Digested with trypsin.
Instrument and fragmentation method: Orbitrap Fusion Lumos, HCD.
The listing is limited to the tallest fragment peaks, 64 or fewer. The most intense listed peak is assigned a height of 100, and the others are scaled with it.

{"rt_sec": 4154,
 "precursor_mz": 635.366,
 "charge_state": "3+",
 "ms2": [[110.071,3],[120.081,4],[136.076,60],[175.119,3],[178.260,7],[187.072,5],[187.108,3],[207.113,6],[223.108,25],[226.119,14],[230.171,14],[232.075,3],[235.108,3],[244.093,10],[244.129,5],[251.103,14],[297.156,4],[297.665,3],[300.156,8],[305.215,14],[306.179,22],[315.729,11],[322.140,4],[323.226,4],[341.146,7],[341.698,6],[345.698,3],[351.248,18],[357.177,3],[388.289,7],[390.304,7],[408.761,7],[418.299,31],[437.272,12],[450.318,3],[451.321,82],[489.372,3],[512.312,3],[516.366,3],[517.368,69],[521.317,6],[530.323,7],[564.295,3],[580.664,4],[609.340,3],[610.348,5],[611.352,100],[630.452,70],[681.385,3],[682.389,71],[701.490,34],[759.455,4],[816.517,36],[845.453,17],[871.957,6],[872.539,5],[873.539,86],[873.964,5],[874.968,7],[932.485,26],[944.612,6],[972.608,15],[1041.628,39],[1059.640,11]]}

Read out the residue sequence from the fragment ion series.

Precursor at m/z 635.366 and 3+, hence neutral mass 1903.076 Da.

y ladder (C-terminus first), start = water + proton (19.018):
y1 451.321: +432.303 = K(+304.21)
y2 611.352: +160.031 = C(+57.02)
y3 682.389: +71.037 = A
y4 845.453: +163.064 = Y
y5 932.485: +87.032 = S
Going from the last y ion to the whole peptide (MH+): 971.60 = an unread stretch

b series read N-terminus first; origin at a proton (1.007):
b1 418.299: +417.292 = L/I with the terminal +304.21
b2 517.368: +99.069 = V
b3 630.452: +113.084 = L/I
b4 701.490: +71.038 = A
b5 816.517: +115.027 = D
b6 873.539: +57.022 = G
b7 972.608: +99.069 = V
b8 1059.640: +87.032 = S

Answer: the peptide is (+304.21)-LVLADGVSYAC(+57.02)K(+304.21), with calculated mass 1903.073 Da. The ladders do not distinguish L from I.

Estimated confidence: 0.99
Labelled peaks: 611.35 y2 | 873.54 b6 | 451.32 y1 | 682.39 y3 | 630.45 b3 | 517.37 b2 | 136.08 imm Y | 1041.63 b8-H2O | 816.52 b5 | 701.49 b4 | 418.30 b1 | 932.49 y5 | 223.11 internal-SY-CO | 306.18 y2++ | 845.45 y4 | 972.61 b7 | 305.22 tag ion | 226.12 internal-GVS-H2O | 251.10 internal-SY | 1059.64 b8 | 244.09 internal-ADG | 300.16 internal-LAD | 390.30 a1 | 207.11 internal-YA-CO | 944.61 a7 | 341.70 y3++ | 187.07 internal-AD | 244.13 internal-GVS | 322.14 internal-SYA | 232.08 internal-AC(+57.02) | 235.11 internal-YA | 187.11 internal-VS | 297.67 y2-NH3++ | 489.37 a2 | 357.18 internal-LADG